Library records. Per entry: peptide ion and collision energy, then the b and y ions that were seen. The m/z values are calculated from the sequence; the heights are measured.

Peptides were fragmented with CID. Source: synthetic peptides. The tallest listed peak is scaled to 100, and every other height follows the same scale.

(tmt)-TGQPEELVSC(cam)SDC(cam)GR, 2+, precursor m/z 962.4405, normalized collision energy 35
picco 331.218 int. 6 <b1>; picco 388.239 int. 6 <b2>; picco 392.171 int. 100 <y3>
picco 507.198 int. 7 <y4>; picco 516.298 int. 46 <b3>; picco 594.230 int. 5 <y5>
picco 613.351 int. 1 <b4>; picco 742.393 int. 16 <b5>; picco 754.261 int. 8 <y6>
picco 797.335 int. 1 <y14(2+)>; picco 841.293 int. 27 <y7>; picco 871.436 int. 33 <b6>
picco 940.361 int. 26 <y8>; picco 984.520 int. 26 <b7>; picco 1053.445 int. 24 <y9>
picco 1083.588 int. 36 <b8>; picco 1170.620 int. 10 <b9>; picco 1182.488 int. 11 <y10>
picco 1311.530 int. 4 <y11>; picco 1330.651 int. 3 <b10>; picco 1408.583 int. 56 <y12>
picco 1417.683 int. 3 <b11>; picco 1532.710 int. 98 <b12>; picco 1536.642 int. 1 <y13>
picco 1593.663 int. 9 <y14>; picco 1749.762 int. 7 <b14>

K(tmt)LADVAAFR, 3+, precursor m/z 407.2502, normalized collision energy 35
picco 175.119 int. 12 <y1>; picco 232.634 int. 2 <y4(2+)>; picco 236.178 int. 2 <b2(2+)>
picco 271.697 int. 8 <b3(2+)>; picco 282.169 int. 2 <y5(2+)>; picco 322.187 int. 11 <y2>
picco 329.210 int. 38 <b4(2+)>; picco 339.682 int. 1 <y6(2+)>; picco 375.201 int. 7 <y7(2+)>
picco 378.744 int. 36 <b5(2+)>; picco 393.224 int. 100 <y3>; picco 414.263 int. 3 <b6(2+)>
picco 431.743 int. 2 <y8(2+)>; picco 449.782 int. 4 <b7(2+)>; picco 464.262 int. 73 <y4>
picco 471.349 int. 7 <b2>; picco 523.316 int. 16 <b8(2+)>; picco 542.386 int. 11 <b3>
picco 563.330 int. 27 <y5>; picco 657.413 int. 8 <b4>; picco 678.357 int. 6 <y6>
picco 756.482 int. 1 <b5>

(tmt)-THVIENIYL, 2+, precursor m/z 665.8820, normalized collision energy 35
picco 295.165 int. 5 <y2>; picco 340.718 int. 1 <b4(2+)>; picco 405.240 int. 2 <b5(2+)>
picco 462.261 int. 52 <b6(2+)>; picco 518.803 int. 100 <b7(2+)>; picco 567.345 int. 3 <b3>
picco 600.335 int. 28 <b8(2+)>; picco 651.335 int. 1 <y5>; picco 680.429 int. 5 <b4>
picco 809.472 int. 3 <b5>; picco 923.515 int. 3 <b6>; picco 1000.546 int. 1 <y8>
picco 1036.599 int. 13 <b7>

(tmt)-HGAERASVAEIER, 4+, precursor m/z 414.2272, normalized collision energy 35
picco 175.119 int. 19 <y1>; picco 184.118 int. 7 <b1(2+)>; picco 209.126 int. 8 <y3(2+)>
picco 212.629 int. 3 <b2(2+)>; picco 248.147 int. 3 <b3(2+)>; picco 273.648 int. 1 <y4(2+)>
picco 304.162 int. 33 <y2>; picco 309.166 int. 10 <y5(2+)>; picco 313.505 int. 23 <b7(3+)>
picco 346.528 int. 22 <b8(3+)>; picco 367.229 int. 9 <b1>; picco 370.207 int. 51 <b9(3+)>
picco 390.719 int. 1 <b5(2+)>; picco 402.217 int. 6 <y7(2+)>; picco 417.246 int. 40 <y3>
picco 424.251 int. 2 <b2>; picco 429.893 int. 2 <y12(3+)>; picco 450.916 int. 2 <b11(3+)>
picco 469.754 int. 27 <b7(2+)>; picco 519.288 int. 100 <b8(2+)>; picco 546.288 int. 47 <y4>
picco 554.807 int. 79 <b9(2+)>; picco 580.307 int. 9 <y10(2+)>; picco 615.826 int. 3 <y11(2+)>
picco 617.325 int. 15 <y5>; picco 619.328 int. 91 <b10(2+)>; picco 644.336 int. 8 <y12(2+)>
picco 675.870 int. 5 <b11(2+)>

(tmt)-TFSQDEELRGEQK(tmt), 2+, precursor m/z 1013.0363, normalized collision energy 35
picco 331.218 int. 1 <b1>; picco 376.276 int. 5 <y1>; picco 478.286 int. 3 <b2>
picco 504.334 int. 5 <y2>; picco 609.338 int. 5 <y8(2+)>; picco 633.377 int. 3 <y3>
picco 666.852 int. 1 <y9(2+)>; picco 668.341 int. 2 <b9(2+)>; picco 690.398 int. 6 <y4>
picco 693.377 int. 2 <b4>; picco 696.852 int. 3 <b10(2+)>; picco 774.397 int. 3 <y11(2+)>
picco 808.404 int. 18 <b5>; picco 825.402 int. 3 <b12(2+)>; picco 846.500 int. 3 <y5>
picco 847.931 int. 5 <y12(2+)>; picco 937.446 int. 11 <b6>; picco 959.584 int. 100 <y6>
picco 1066.489 int. 6 <b7>; picco 1088.626 int. 3 <y7>; picco 1179.573 int. 1 <b8>
picco 1217.669 int. 15 <y8>; picco 1332.696 int. 3 <y9>; picco 1335.674 int. 4 <b9>
picco 1460.754 int. 1 <y10>; picco 1521.738 int. 6 <b11>; picco 1547.786 int. 3 <y11>
picco 1649.797 int. 2 <b12>; picco 1694.855 int. 3 <y12>

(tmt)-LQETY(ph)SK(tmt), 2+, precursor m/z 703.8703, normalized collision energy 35
picco 343.254 int. 100 <b1>; picco 376.276 int. 77 <y1>; picco 404.196 int. 3 <y4(2+)>
picco 463.308 int. 26 <y2>; picco 468.717 int. 3 <y5(2+)>; picco 471.313 int. 64 <b2>
picco 532.747 int. 3 <y6(2+)>; picco 600.355 int. 76 <b3>; picco 706.337 int. 2 <y3>
picco 807.385 int. 74 <y4>; picco 936.428 int. 6 <y5>; picco 944.433 int. 17 <b5>
picco 1031.465 int. 26 <b6>; picco 1064.486 int. 38 <y6>

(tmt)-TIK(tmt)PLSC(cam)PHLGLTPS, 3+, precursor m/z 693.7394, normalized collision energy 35
picco 203.103 int. 10 <y2>; picco 304.150 int. 10 <y3>; picco 401.284 int. 14 <b3(2+)>
picco 506.352 int. 10 <b5(2+)>; picco 549.868 int. 10 <b6(2+)>; picco 587.340 int. 10 <y6>
picco 629.883 int. 33 <b7(2+)>; picco 746.939 int. 100 <b9(2+)>; picco 803.481 int. 43 <b10(2+)>
picco 831.992 int. 19 <b11(2+)>; picco 875.000 int. 10 <y14(2+)>; picco 888.534 int. 52 <b12(2+)>
picco 939.058 int. 57 <b13(2+)>

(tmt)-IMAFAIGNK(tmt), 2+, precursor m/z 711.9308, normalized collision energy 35
picco 343.254 int. 39 <b1>; picco 376.276 int. 15 <y1>; picco 474.295 int. 41 <b2>
picco 475.287 int. 7 <y7(2+)>; picco 490.319 int. 17 <y2>; picco 545.332 int. 55 <b3>
picco 547.340 int. 100 <y3>; picco 660.424 int. 52 <y4>; picco 692.400 int. 52 <b4>
picco 731.461 int. 49 <y5>; picco 763.437 int. 69 <b5>; picco 876.521 int. 57 <b6>
picco 878.530 int. 56 <y6>; picco 933.543 int. 15 <b7>; picco 949.567 int. 43 <y7>
picco 1047.586 int. 11 <b8>; picco 1080.607 int. 73 <y8>

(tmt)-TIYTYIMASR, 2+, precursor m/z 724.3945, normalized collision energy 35
picco 262.151 int. 3 <y2>; picco 289.160 int. 1 <y5(2+)>; picco 331.218 int. 45 <b1>
picco 333.188 int. 6 <y3>; picco 421.215 int. 2 <y7(2+)>; picco 444.302 int. 41 <b2>
picco 464.229 int. 14 <y4>; picco 559.289 int. 3 <y9(2+)>; picco 577.313 int. 18 <y5>
picco 607.365 int. 34 <b3>; picco 708.413 int. 39 <b4>; picco 740.376 int. 27 <y6>
picco 841.424 int. 52 <y7>; picco 871.476 int. 81 <b5>; picco 984.560 int. 77 <b6>
picco 1004.487 int. 100 <y8>; picco 1115.601 int. 44 <b7>; picco 1117.571 int. 85 <y9>
picco 1186.638 int. 25 <b8>; picco 1273.670 int. 23 <b9>